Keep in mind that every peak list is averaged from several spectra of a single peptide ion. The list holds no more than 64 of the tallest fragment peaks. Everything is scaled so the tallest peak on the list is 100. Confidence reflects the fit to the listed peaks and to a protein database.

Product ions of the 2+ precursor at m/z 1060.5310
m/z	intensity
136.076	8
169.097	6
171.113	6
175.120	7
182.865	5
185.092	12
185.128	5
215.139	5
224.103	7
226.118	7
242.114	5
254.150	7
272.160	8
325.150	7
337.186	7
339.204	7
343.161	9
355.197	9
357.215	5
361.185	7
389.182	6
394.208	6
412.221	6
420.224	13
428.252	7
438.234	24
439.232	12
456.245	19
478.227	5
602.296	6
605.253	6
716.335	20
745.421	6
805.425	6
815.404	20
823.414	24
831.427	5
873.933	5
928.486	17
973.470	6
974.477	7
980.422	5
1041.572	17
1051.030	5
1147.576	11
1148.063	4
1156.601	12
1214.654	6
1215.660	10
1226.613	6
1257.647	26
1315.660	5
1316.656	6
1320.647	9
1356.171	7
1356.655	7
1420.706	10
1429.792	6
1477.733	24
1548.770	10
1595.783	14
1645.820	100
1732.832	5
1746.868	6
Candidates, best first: {"LGTTTPAGYTDLLVN[+0.9840]YTYR": "good, 90%"}
Chemical formula: C96H146N22O32
Share of listed intensity explained: 15%
Cleavages seen: 5 of 18
From protein: Maltose/maltodextrin transport system permease protein MalF (malF, P02916)
Order taken from the database: L1-G2, T4-N15, T17-Y18
Labelled peaks: 175.120 -> y1, 439.232 -> y3, 602.296 -> y4, 171.113 -> b2, 272.160 -> b3, 815.404 -> y14-17^2+, 254.150 -> b3-18, 355.197 -> b4-18, 456.245 -> b5-18, 136.076 -> imm. Y

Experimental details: The sample material stems from Escherichia coli. Fragmentation was carried out by HCD.